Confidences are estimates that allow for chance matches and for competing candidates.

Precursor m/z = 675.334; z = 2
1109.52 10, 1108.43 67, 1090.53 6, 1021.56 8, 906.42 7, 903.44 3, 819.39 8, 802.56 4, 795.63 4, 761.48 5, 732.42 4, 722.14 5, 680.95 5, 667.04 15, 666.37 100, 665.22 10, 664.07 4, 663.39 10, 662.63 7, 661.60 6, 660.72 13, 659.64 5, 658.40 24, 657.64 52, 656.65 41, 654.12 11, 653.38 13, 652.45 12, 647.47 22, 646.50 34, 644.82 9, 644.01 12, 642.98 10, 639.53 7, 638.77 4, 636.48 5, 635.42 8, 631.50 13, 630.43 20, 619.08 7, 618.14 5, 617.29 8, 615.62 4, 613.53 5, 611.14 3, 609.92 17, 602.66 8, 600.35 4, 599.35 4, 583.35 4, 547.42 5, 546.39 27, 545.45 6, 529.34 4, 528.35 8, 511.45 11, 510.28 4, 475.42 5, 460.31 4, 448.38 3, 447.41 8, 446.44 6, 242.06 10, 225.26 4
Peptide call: IQSDSSDGINSVK
Match confidence: very high, 99%
Other candidates: none found
Theoretical neutral mass: 1348.6470 Da
Matched intensity: 34%
Cleavages seen: 7 of 12
Neutral mass: 1348.653 Da
Peak annotations: 225.26 = b2-NH3, 242.06 = b2, 511.45 = y10++, 599.35 = y6-H2O, 609.92 = y12-H2O++, 617.29 = y6, 666.37 = precursor-H2O++, 732.42 = y7, 819.39 = y8, 903.44 = b9, 906.42 = y9, 1021.56 = y10, 1090.53 = y11-H2O, 1108.43 = y11, 1109.52 = y11 M+1

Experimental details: Organisms in this study: Bathymodiolus thermophilus and Bathymodiolus azoricus. Sample conditions: material: gill tissue. The proteins had been digested by trypsin. The fragment scans are low resolution (about ±0.5 m/z).